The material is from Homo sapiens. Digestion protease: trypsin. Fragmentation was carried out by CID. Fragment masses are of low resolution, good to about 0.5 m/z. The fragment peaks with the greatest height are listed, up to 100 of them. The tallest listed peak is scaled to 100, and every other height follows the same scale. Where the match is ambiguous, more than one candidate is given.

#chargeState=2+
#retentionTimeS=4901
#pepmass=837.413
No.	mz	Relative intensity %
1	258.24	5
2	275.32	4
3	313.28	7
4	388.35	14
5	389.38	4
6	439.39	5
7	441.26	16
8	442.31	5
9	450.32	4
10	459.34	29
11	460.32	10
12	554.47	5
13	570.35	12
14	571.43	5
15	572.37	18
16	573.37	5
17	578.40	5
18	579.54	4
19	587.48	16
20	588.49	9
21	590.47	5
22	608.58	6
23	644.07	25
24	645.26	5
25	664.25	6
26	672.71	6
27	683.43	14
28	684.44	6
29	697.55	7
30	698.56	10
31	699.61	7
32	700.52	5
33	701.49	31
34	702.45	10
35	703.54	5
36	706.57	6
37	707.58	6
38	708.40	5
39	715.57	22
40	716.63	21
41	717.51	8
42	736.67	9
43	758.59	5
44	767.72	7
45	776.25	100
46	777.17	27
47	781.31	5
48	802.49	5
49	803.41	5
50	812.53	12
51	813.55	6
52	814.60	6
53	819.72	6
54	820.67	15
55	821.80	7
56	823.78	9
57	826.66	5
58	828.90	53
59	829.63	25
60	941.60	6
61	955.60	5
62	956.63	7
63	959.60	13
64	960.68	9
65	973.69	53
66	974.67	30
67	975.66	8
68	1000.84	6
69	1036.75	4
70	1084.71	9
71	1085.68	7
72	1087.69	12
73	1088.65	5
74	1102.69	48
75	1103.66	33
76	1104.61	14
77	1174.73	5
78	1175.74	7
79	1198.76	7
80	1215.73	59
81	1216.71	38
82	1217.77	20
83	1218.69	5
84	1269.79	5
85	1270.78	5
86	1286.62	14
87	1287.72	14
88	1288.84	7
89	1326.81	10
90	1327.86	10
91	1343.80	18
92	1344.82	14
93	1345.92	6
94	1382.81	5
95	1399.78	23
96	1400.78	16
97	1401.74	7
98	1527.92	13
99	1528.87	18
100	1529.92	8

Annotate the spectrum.
275.32 → y2 +QK
388.35 → y3 +L
587.48 → y5 +QA
715.57 → y6 +Q
973.69 → y8 +EE
1102.69 → y9 +E
1215.73 → y10 +L
1343.80 → y11 +Q
572.37 → b4
701.49 → b5 +E
959.60 → b7 +EE
1087.69 → b8 +Q
1286.62 → b10 +QA
644.07 → b10++
1399.78 → b11 +L
1527.92 → b12 +Q
258.24 → y2-NH3
697.55 → y6-H2O
698.56 → y6-NH3
826.66 → y7-H2O
955.60 → y8-H2O
956.63 → y8-NH3
1084.71 → y9-H2O
1326.81 → y11-NH3
313.28 → b2-H2O
441.26 → b3-H2O
554.47 → b4-H2O
683.43 → b5-H2O
812.53 → b6-H2O
941.60 → b7-H2O
1382.81 → b11-NH3
802.49 → a6
459.34 → b3 or y4
828.90 → prec-H2O++
389.38 → y3 iso1
573.37 → b4 iso1
702.45 → b5 iso1
960.68 → b7 iso1
974.67 → y8 iso1
1088.65 → b8 iso1
1103.66 → y9 iso1
1216.71 → y10 iso1
1327.86 → y11-NH3 iso1
1344.82 → y11 iso1
1400.78 → b11 iso1

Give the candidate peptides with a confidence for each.
C(cam)K(ac)QLEEEQQALQK
How sure: 0.90

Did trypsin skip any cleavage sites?
No, none.

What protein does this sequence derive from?
Tropomyosin beta chain (TPM2, P07951), residues 36 to 48.

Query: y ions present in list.
y2, y3, y5, y6, y8, y9, y10 and y11.